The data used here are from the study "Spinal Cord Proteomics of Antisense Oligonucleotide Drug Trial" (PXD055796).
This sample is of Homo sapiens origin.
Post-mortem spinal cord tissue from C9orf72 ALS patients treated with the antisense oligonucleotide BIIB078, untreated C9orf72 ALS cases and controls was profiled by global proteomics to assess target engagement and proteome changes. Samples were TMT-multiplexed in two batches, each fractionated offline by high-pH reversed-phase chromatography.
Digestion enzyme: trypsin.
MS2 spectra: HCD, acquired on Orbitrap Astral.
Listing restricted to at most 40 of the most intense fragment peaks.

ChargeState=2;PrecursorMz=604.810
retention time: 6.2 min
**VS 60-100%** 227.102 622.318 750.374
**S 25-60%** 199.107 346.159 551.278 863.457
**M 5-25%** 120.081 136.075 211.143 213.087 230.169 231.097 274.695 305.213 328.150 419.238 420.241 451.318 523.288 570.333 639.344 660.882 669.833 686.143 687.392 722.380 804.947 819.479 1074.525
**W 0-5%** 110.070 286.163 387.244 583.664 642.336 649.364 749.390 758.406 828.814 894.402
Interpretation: [+304.2071]-DMAQLPET (confidence 95%)
Modifications: a TMTpro tag on the N-terminus
Molecular formula: C45[13C]7H86N10[15N]2O18S
Monoisotopic mass: 1207.6079 Da
Cleavages seen: 5 of 7
From protein: Microtubule-associated protein 4 (MAP4, P27816)
Organism: Homo sapiens
Measured neutral mass: 1207.605 Da
Residues whose order the peaks leave open: P6-T8
Matched peaks: PE-CO internal (199.107) | LP internal (211.143) | PE internal (227.102) | y2-H2O+ (231.097) | intact tag (305.213) | y3-H2O+ (328.150) | y3+ (346.159) | b1+ (420.241) | a2+ (523.288) | b2+ (551.278) | b3+ (622.318) | a4+ (722.380) | b4+ (750.374) | b5+ (863.457)